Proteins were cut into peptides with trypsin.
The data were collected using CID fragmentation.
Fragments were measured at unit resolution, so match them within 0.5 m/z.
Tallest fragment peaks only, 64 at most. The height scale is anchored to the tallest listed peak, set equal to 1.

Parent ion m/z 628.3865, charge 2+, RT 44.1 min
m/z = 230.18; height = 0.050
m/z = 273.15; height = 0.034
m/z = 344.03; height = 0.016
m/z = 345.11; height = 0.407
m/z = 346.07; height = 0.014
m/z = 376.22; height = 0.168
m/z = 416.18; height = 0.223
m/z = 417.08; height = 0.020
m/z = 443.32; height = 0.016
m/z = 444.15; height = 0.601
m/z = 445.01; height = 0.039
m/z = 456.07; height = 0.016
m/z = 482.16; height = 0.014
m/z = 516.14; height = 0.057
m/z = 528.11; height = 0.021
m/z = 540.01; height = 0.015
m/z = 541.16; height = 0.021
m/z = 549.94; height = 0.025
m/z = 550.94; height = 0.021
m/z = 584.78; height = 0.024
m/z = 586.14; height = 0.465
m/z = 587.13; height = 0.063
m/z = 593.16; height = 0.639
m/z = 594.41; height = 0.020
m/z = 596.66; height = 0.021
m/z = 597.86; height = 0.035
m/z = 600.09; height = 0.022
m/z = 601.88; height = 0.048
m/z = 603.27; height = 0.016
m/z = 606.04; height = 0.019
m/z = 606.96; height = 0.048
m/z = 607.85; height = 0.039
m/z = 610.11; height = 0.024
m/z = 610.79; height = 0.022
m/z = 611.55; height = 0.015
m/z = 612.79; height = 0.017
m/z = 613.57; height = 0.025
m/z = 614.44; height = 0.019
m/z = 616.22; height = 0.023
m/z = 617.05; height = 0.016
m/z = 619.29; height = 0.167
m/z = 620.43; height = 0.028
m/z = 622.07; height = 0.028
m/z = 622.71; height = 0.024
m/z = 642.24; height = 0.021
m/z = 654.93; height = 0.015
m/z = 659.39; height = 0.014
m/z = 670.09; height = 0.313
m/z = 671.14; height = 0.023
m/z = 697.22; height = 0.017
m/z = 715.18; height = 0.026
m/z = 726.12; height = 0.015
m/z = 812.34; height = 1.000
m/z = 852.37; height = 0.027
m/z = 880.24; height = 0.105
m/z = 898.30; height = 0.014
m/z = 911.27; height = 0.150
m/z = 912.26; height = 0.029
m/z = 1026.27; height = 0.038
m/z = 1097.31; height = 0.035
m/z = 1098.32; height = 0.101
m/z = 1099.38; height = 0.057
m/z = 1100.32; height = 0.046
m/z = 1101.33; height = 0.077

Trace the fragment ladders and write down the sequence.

Precursor m/z 628.3865, charge 2+, neutral mass 1254.758 Da.

The y series goes from the C-terminus, and its starting value is water plus a proton (19.018):
y1 376.22: +357.20 = K(+229.16)
y3 586.14: +209.92 = a mass that would fit L/I + P
y4 715.18: +129.04 = E
y5 812.34: +97.16 = P
y6 911.27: +98.93 = V
Delta (MH+ - last y): 344.50 = D with the terminal +229.16

b ladder, read from the N-terminal end, beginning with a proton (1.007):
b1 345.11: +344.10 = D with the terminal +229.16
b2 444.15: +99.04 = V
b3 541.16: +97.01 = P
b4 670.09: +128.93 = E
b6 880.24: +210.15 = a mass that would fit L/I + P
Remaining mass between the last b ion and MH+ - H2O: 357.52 = K(+229.16)

So far the sequence reads [+229.1629]-DVPE<gap 210.15>K[+229.1629], with masses in place of the unread parts.

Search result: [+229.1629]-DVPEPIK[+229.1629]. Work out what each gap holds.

Gap 210.15 -> PI (210.137)
The whole peptide comes to 1254.759 Da, against 1254.758 measured.

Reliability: 0.95
Assignments: 345.11 is b1; 376.22 is y1; 416.18 is a2; 444.15 is b2; 445.01 is b2+i; 541.16 is b3; 586.14 is y3; 587.13 is y3+i; 619.29 is precursor-H2O(2+); 642.24 is a4; 670.09 is b4; 671.14 is b4+i; 715.18 is y4; 812.34 is y5; 852.37 is a6; 880.24 is b6; 911.27 is y6; 912.26 is y6+i